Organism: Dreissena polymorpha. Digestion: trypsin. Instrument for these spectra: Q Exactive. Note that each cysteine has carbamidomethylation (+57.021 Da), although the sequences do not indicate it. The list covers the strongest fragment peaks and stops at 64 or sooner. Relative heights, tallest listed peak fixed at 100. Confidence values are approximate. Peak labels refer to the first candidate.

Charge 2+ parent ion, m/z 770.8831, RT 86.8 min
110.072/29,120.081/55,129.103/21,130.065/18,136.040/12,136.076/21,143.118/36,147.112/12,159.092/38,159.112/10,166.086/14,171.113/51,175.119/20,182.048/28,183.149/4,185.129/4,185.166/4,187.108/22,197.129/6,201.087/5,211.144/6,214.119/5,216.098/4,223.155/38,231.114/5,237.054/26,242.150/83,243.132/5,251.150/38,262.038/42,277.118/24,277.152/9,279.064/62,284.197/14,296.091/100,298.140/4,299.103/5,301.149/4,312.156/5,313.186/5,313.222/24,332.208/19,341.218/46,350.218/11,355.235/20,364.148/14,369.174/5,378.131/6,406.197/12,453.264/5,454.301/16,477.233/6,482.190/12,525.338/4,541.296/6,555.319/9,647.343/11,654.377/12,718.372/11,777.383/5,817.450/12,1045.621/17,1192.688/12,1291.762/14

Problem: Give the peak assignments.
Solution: {"136.076": "immonium Y", "143.118": "a2", "159.112": "int SV-CO", "171.113": "b2", "182.048": "y1", "185.129": "int IA", "187.108": "int SV", "201.087": "int AE", "214.119": "int VN", "242.150": "b3", "243.132": "int LE", "277.152": "int YL", "279.064": "y2-NH3", "284.197": "int AVI", "296.091": "y2", "301.149": "int SVN", "313.222": "a4", "341.218": "b4", "355.235": "int AVIA", "364.148": "int AEY", "378.131": "y3-NH3", "406.197": "int EYL", "454.301": "b5", "477.233": "int IAEY", "482.190": "y4", "525.338": "b6", "654.377": "b7", "817.450": "b8"}

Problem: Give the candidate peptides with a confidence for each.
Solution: AVAVIAEYLESVNM(+31.99)
P(correct): 90%

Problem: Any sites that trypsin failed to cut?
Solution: No site was missed.

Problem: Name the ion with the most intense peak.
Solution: You are looking at y2 at m/z 296.091, which corresponds to the last 2 residues (NM), charge 1+.

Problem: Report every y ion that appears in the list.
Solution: y1, y2 and y4.